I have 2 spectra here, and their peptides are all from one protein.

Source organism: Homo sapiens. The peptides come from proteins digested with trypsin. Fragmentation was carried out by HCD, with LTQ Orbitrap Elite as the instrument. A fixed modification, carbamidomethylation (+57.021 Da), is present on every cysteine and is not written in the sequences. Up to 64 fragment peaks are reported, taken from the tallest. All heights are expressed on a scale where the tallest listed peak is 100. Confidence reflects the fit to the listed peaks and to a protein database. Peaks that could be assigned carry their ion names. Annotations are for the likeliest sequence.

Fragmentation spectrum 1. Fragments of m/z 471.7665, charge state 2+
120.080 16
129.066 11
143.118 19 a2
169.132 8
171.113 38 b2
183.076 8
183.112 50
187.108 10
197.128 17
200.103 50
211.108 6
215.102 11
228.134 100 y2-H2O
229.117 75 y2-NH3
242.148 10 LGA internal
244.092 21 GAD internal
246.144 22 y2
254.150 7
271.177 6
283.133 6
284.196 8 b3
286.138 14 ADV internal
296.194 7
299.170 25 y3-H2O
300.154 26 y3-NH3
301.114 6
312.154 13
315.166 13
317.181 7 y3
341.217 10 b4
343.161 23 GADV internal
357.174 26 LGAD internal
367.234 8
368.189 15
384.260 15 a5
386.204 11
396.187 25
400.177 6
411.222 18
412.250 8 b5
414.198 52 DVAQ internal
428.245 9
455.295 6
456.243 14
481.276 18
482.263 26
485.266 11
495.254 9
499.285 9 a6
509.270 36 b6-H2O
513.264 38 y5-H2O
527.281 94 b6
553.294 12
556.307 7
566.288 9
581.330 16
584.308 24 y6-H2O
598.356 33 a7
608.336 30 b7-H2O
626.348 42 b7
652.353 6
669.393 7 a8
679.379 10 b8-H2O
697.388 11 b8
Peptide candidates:
- LGLGADVAQV (confidence 99%)

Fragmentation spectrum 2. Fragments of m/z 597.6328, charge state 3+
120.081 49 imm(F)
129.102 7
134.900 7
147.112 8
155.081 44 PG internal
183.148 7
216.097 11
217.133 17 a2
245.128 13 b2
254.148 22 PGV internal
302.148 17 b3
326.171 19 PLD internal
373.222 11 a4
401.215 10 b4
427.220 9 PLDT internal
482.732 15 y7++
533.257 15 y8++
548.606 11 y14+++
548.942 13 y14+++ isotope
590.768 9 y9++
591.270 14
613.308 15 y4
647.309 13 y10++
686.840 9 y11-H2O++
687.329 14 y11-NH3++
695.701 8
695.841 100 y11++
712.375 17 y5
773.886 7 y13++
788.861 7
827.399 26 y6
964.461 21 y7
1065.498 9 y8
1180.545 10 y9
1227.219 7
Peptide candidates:
- FPGVPLDTHDVFQYR (confidence 99%)

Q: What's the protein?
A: Matrix metalloproteinase-9 (MMP9, P14780).

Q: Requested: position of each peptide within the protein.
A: LGLGADVAQV (604-613), FPGVPLDTHDVFQYR (654-668).

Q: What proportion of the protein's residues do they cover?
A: Covered: 25 of 707 residues = 4%.